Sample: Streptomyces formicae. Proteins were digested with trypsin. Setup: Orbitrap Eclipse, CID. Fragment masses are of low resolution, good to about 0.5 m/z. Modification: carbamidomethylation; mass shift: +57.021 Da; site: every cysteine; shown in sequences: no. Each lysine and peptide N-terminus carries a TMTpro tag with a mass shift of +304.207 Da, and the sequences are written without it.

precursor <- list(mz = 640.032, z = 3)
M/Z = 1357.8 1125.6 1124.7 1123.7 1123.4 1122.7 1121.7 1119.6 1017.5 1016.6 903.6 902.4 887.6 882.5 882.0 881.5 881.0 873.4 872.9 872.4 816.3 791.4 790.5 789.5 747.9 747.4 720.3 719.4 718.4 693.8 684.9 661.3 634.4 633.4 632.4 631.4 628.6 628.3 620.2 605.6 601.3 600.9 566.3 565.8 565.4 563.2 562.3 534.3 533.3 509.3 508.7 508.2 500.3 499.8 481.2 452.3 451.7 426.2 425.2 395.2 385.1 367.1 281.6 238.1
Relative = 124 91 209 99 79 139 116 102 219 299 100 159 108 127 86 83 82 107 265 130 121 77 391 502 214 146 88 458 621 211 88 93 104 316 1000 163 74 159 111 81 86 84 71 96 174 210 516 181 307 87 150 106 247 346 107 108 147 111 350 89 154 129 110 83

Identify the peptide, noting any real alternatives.
LDVPGTELAGVHHLR
Confidence in the match: 0.90
Lower-ranked matches: LDIPGTDLAGVHHLR - 0.10

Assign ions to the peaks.
281.6	y4 2+
395.2	y7 2+
425.2	y3
426.2	y3 13C
451.7	y8 2+
499.8	b7-H2O 2+
508.7	b7 2+
533.3	b2
562.3	y4
563.2	y4 13C
565.4	b8 2+
600.9	b9 2+
632.4	b3
633.4	b3 13C
661.3	y5
718.4	y6
747.9	b12 2+
789.5	y7
872.4	b14 2+
887.6	b6
902.4	y8
903.6	y8 13C
1016.6	b7
1017.5	b7 13C

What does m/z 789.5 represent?
m/z 789.5 is y7: the last 7 residues (AGVHHLR), charge 1+.

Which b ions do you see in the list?
b2, b3, b6, b7, b8, b9, b12 and b14.

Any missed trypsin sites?
Zero.

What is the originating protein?
Ferredoxin reductase (KY5_2526c, A0A291Q7Y9), residues 118 to 132.